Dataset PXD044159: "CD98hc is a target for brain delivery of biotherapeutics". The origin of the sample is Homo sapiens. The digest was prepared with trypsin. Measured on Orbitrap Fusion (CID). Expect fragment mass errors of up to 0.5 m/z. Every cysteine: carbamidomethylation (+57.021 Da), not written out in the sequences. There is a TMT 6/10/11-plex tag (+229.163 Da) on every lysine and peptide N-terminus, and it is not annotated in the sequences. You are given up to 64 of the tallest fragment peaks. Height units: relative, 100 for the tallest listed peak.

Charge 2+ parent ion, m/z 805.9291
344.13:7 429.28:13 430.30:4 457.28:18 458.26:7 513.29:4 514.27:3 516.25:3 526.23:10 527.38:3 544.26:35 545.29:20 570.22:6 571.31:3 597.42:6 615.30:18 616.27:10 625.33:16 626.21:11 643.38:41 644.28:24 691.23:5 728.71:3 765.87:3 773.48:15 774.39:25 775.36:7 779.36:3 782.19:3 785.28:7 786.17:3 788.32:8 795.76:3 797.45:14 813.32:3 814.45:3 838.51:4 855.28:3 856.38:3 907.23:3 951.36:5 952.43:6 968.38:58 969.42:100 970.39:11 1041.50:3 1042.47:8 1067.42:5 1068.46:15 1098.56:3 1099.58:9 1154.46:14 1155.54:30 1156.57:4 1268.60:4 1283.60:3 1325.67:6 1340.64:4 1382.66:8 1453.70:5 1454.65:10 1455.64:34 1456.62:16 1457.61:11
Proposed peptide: GGISVPGPM[Oxidation]GPSGPR, 45%; GGISVP[Oxidation]GPMGPSGPR, 45%; GGISVPGP[Oxidation]MGPSGPR, 10%
Source protein: Collagen alpha-1(I) chain (COL1A1, P02452)
Matched peaks (first sequence):
344.13 7 b2
429.28 13 a3
430.30 4 n/a
457.28 18 b3
458.26 7 b3 M+1
513.29 4 y5
514.27 3 n/a
516.25 3 a4
526.23 10 b4-H2O
527.38 3 b4-H2O M+1
544.26 35 b4
545.29 20 n/a
570.22 6 y6
571.31 3 y6 M+1
597.42 6 n/a
615.30 18 a5
616.27 10 n/a
625.33 16 b5-H2O
626.21 11 n/a
643.38 41 b5
644.28 24 n/a
691.23 5 n/a
728.71 3 n/a
765.87 3 n/a
773.48 15 n/a
774.39 25 n/a
775.36 7 n/a
779.36 3 b7-H2O
782.19 3 n/a
785.28 7 n/a
786.17 3 n/a
788.32 8 n/a
795.76 3 n/a
797.45 14 b7
813.32 3 n/a
814.45 3 n/a
838.51 4 n/a
855.28 3 n/a
856.38 3 n/a
907.23 3 n/a
951.36 5 y10-NH3
952.43 6 n/a
968.38 58 y10
969.42 100 n/a
970.39 11 n/a
1041.50 3 b9
1042.47 8 n/a
1067.42 5 y11
1068.46 15 n/a
1098.56 3 b10
1099.58 9 n/a
1154.46 14 y12
1155.54 30 n/a
1156.57 4 n/a
1268.60 4 n/a
1283.60 3 n/a
1325.67 6 n/a
1340.64 4 n/a
1382.66 8 n/a
1453.70 5 n/a
1454.65 10 n/a
1455.64 34 n/a
1456.62 16 n/a
1457.61 11 n/a